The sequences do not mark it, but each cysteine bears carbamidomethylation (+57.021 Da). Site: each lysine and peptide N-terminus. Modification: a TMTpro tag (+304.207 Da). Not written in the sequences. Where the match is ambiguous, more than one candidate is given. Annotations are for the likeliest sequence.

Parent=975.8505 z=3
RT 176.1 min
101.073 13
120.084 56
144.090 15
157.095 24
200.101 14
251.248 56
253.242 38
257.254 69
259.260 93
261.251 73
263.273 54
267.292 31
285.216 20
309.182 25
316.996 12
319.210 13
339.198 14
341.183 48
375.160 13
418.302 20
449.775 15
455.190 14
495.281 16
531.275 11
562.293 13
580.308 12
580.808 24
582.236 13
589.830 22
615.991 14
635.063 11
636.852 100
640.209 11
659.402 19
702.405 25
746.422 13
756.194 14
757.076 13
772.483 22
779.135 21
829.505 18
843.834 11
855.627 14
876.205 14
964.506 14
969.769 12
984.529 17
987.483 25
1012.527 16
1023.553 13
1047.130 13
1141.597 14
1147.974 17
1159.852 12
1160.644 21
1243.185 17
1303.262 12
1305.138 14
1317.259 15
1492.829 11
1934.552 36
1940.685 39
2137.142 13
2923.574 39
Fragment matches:
- b1 +L, 418.302
- b4 +PSG, 659.402
- b5 +L, 772.483
- b6 +G, 829.505
What it could be:
1. LPSGLGCSTILSPEGSAQFAAQIFGL (0.60)
Measured neutral mass: 2924.530 Da

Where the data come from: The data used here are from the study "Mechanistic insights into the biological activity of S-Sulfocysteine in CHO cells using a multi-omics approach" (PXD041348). Source organism: Cricetulus griseus. Conditions of this sample: run type: fraction series; strain: CHO-K1 GS; material: cells; extract: tryptic peptides, high pH reversed-phase fraction; fraction: fraction 1. Proteins were digested with trypsin. Instrument = timsTOF Pro.